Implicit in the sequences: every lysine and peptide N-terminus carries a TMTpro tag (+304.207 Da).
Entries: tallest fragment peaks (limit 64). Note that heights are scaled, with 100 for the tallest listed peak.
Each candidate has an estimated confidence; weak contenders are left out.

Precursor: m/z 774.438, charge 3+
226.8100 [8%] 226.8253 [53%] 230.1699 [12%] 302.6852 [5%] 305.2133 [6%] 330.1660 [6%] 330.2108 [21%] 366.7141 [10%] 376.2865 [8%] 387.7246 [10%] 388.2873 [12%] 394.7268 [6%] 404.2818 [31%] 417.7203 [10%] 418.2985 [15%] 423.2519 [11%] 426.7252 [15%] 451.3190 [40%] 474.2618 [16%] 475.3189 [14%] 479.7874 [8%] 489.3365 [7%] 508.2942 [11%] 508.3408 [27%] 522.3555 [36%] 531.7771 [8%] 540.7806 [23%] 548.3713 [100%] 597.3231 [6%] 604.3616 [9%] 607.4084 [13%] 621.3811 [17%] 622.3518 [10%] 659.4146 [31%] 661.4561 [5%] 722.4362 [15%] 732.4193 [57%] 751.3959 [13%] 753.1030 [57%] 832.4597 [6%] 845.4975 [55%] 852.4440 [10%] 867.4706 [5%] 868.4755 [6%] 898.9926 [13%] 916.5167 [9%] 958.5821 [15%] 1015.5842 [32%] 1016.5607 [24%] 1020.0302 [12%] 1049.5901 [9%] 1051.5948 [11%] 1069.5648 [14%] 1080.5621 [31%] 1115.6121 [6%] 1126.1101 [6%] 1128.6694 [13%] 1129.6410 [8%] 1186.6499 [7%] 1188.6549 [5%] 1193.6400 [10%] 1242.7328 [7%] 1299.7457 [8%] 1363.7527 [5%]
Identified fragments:
| m/z | ion |
|---|---|
| 753.10 | precursor-CH4SO³⁺ |
| 451.32 | y1 |
| 522.36 | y2 |
| 1015.58 | y7 |
| 1080.56 | b7 |
| 659.41 | y3 |
| 404.28 | b1 |
| 1016.56 | b7-CH4SO |
| 330.21 | y3²⁺ |
| 621.38 | y9²⁺ |
| 475.32 | b2 |
| 1128.67 | y8 |
| 751.40 | b4 |
| 508.29 | y7²⁺ |
| 622.35 | b3 |
| 1193.64 | b8 |
| 852.44 | b5 |
| 387.72 | y4²⁺ |
| 1129.64 | b8-CH4SO |
| 479.79 | y6²⁺ |
| 1299.75 | b10-CH4SO |
| 376.29 | a1 |
| 1242.73 | b9-CH4SO |
| 305.21 | whole tag |
| 330.17 | int TLD |
| 1363.75 | b10 |
Ranking:
* VAM[+15.9949]ETLDLLGLADHAK (confident, 99%)
Mods: oxidation on M3
Elemental formula: C90[13C]14H175N21[15N]4O31S
Monoisotopic mass: 2320.2958 Da
Intensity explained: 43%
Backbone bonds with an ion: 13 of 15
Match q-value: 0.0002
From protein: ABC transporter, ATP-binding protein (lolD2, Q6MIJ0)
Protein positions: 124-139
Taxon: Bdellovibrio bacteriovorus
Residues whose order the peaks leave open: L6-D7, L11-A12

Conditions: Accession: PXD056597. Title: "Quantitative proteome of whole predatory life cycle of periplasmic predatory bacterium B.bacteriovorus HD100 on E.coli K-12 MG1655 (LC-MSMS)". Source species: Bdellovibrio bacteriovorus HD100. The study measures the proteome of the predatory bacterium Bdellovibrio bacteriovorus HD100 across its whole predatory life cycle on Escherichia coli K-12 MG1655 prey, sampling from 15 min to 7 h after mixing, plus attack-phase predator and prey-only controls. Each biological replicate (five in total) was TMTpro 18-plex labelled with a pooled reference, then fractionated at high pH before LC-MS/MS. Sample details: strain: HD100 and K-12 MG1655; material: cell pellet; genotype: wild type; medium: Ca/HEPES buffer. Cleavage enzyme: trypsin. Note that the instrument was Orbitrap Fusion Lumos.